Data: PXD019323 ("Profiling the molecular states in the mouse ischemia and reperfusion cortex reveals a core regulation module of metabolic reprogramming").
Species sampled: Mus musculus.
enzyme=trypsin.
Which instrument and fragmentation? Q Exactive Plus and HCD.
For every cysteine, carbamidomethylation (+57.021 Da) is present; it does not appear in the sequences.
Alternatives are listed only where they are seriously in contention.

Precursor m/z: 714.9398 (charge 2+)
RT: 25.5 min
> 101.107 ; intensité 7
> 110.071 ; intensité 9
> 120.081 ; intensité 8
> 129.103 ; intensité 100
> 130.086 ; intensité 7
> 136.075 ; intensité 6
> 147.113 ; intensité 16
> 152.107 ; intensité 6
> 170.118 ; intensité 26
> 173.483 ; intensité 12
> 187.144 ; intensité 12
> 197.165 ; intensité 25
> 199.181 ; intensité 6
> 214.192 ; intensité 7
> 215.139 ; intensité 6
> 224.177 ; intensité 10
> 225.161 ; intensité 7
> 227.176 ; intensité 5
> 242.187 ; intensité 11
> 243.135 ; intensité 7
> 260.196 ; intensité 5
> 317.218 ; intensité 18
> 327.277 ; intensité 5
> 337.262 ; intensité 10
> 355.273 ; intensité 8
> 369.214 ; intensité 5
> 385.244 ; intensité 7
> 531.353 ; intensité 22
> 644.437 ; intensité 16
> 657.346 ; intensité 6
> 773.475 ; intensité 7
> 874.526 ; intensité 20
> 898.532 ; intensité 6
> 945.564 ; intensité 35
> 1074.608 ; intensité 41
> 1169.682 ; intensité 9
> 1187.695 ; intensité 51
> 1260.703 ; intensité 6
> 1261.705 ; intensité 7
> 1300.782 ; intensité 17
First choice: KLLEATELK[+86.0368]GIK
How sure: highly likely, 90%
Modified residues: hydroxyisobutyrylation on K9
Molecular formula: C65H117N15O20
Explained intensity: 78%
Backbone bonds with an ion: 11 of 11
Source protein: Spectrin alpha chain, non-erythrocytic 1 (Sptan1, P16546)
Protein's organism: Mus musculus
Interpreted peaks:
  129.103 y1-H2O
  1187.695 y10
  1074.608 y9
  945.564 y8
  531.353 y4
  874.526 y7
  317.218 y3
  1300.782 y11
  644.437 y5
  147.113 y1
  242.187 b2
  224.177 b2-H2O
  337.262 b3-H2O
  1169.682 b10
  355.273 b3
  225.161 b2-NH3
  773.475 y6
  385.244 internal-LK[+86.0368]G
  130.086 y1-NH3
  243.135 internal-LE
  214.192 a2
  101.107 a1
  898.532 b8
  199.181 internal-LL-CO
  215.139 internal-LE-CO
  227.176 internal-LL
  260.196 y2
  327.277 a3